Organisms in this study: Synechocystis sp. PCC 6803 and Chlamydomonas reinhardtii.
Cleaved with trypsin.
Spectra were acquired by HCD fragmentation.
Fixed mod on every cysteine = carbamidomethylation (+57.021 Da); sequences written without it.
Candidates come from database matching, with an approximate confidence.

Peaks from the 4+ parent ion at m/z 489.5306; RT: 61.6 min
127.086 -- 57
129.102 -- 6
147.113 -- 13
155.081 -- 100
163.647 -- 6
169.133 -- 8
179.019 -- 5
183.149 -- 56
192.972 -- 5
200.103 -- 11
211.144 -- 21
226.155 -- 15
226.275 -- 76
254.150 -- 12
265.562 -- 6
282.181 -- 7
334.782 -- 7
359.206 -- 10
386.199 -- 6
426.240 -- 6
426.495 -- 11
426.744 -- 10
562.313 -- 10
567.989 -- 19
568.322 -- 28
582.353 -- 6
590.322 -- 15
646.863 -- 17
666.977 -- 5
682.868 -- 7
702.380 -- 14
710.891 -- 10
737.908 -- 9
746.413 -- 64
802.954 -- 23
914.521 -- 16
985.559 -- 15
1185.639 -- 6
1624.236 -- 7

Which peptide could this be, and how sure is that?
GPVPLAQLGHAVQRPVGMK
Estimated confidence: 99%

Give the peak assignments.
155.081 [b2], 746.413 [y14^2+], 127.086 [a2], 183.149 [internal PL-CO], 568.322 [y16^3+ M+1], 802.954 [y15^2+], 211.144 [internal PL], 567.989 [y16^3+], 646.863 [y12^2+], 914.521 [y8], 590.322 [y11^2+], 985.559 [y9], 226.155 [a3], 702.380 [y13-NH3^2+], 147.113 [y1], 254.150 [b3], 426.495 [y16^4+ M+1], 200.103 [internal AQ], 562.313 [b12-NH3^2+], 710.891 [y13^2+], 426.744 [y16^4+ M+2], 282.181 [internal PLA], 129.102 [y1-H2O], 426.240 [y16^4+]